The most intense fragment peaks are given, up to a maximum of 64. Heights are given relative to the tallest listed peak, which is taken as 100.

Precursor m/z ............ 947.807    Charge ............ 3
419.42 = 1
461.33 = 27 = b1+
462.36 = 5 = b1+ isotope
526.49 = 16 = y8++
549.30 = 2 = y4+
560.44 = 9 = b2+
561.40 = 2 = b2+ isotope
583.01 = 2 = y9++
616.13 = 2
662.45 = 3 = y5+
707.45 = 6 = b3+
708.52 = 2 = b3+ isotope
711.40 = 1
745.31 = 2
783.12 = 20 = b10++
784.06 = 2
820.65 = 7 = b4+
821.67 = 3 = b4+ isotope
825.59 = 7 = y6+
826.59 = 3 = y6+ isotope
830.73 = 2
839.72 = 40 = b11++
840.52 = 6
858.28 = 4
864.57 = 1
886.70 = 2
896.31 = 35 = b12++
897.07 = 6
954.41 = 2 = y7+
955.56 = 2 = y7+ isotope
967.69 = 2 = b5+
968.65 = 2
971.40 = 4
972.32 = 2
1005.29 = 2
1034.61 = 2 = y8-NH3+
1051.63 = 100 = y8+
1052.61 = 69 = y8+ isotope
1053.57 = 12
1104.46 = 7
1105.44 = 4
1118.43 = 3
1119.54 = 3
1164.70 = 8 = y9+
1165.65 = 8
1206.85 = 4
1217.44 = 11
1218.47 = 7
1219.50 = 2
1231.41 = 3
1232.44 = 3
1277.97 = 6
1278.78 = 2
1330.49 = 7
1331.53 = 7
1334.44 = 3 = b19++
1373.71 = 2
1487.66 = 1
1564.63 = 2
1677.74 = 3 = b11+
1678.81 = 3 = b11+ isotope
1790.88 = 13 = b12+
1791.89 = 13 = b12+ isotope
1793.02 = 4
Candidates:
  [+304.2054]-RVFIM[+15.9949]DSC[+47.9847]DELIPEYLNFIR (80%)

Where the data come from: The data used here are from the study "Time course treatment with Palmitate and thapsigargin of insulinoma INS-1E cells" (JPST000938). Biological source: Rattus rattus. Sample conditions: material: INS-1E insulinoma cells; strain: INS-1E. Digestion: trypsin. Fragment spectra were generated by CID and measured on LTQ Orbitrap Velos. Fragments were measured at unit resolution, so match them within 0.5 m/z.